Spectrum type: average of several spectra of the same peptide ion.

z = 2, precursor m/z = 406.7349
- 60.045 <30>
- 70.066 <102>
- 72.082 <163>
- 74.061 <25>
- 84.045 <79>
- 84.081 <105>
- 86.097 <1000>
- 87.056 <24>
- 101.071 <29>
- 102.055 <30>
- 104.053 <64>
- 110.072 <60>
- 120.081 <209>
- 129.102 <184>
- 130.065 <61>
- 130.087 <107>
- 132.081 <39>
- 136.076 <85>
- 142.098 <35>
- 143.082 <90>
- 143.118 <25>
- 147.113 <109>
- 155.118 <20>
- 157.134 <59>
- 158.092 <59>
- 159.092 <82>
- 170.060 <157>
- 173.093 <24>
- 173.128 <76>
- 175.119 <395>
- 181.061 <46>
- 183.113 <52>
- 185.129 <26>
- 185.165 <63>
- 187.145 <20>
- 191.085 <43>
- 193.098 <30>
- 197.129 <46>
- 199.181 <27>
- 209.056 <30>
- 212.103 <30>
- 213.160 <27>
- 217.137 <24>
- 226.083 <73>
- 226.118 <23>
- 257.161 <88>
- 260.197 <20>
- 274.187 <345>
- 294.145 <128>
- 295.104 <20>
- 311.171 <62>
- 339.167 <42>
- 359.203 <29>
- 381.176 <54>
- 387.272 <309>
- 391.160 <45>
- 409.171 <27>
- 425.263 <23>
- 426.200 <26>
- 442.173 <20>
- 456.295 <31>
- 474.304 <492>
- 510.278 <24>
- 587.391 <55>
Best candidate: Q[Gln->pyro-Glu]NLSIVR, 0.99
Monoisotopic mass: 811.4552 Da
Bonds covered: 5 of 6
Protein: Alanine racemase, catabolic (dadX, P29012)
Position in protein: 16-22
Protein's organism: Escherichia coli
Ion assignments:
* 60.045 = Imm-S
* 72.082 = Imm-V
* 84.045 = a1
* 86.097 = Imm-L/I
* 87.056 = Imm-N
* 158.092 = y1-17
* 175.119 = y1
* 185.165 = internal IV-28
* 209.056 = b2-17
* 213.160 = internal IV
* 226.083 = b2
* 257.161 = y2-17
* 274.187 = y2
* 311.171 = a3
* 339.167 = b3
* 387.272 = y3
* 409.171 = b4-17
* 426.200 = b4
* 456.295 = y4-18
* 474.304 = y4
* 587.391 = y5

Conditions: The analysed material came from Escherichia coli. Fragmentation method: HCD.